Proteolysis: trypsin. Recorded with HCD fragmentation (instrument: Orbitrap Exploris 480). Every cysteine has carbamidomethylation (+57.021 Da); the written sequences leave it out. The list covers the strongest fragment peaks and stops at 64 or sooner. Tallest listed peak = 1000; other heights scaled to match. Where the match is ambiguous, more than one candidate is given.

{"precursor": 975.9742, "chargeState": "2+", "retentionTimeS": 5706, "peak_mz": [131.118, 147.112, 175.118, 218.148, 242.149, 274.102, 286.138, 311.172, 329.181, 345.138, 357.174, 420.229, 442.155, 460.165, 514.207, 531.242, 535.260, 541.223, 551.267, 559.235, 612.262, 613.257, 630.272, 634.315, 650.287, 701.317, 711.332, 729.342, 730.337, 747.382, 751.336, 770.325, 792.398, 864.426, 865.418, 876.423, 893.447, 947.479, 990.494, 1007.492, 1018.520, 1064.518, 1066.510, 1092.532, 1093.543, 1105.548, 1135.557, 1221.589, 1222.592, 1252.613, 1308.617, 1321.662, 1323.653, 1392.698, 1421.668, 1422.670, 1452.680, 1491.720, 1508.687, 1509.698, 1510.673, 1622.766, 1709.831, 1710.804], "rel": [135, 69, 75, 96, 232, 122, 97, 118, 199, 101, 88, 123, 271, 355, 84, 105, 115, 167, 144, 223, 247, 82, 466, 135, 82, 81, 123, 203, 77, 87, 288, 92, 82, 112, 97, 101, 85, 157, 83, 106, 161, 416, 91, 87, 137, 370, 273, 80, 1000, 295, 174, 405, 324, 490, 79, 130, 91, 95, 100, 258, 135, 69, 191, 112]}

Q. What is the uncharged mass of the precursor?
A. By the relation M = (m/z − 1.00728) × 2, M is 1949.934 Da.

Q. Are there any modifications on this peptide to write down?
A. Nope.

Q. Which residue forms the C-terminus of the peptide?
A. Lysine, symbol K.

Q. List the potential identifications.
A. {"TGDADVAVSAGNTGALMAMAK": "fairly high"}

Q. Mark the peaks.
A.
y1 147.112
y2 218.148
b3 274.102
internal-ADV 286.138
b4 345.138
internal-ADVA 357.174
y4 420.229
b5-H2O 442.155
b5 460.165
a6 531.242
b6-H2O 541.223
y5 551.267
b6 559.235
b7-H2O 612.262
b7 630.272
b8-H2O 711.332
b8 729.342
y8 792.398
y9-NH3 876.423
y9 893.447
y10 1007.492
y11 1064.518
y12 1135.557
y13 1222.592
y14 1321.662
y15 1392.698
Another precursor seems to contribute: LQSLSNSQDLITDSSWR (2+, m/z 975.48): y1 175.118, b2 242.149, b3 329.181, y4 535.260, y5 650.287, y6 751.336, y9 1092.532, y12 1421.668, y13 1508.687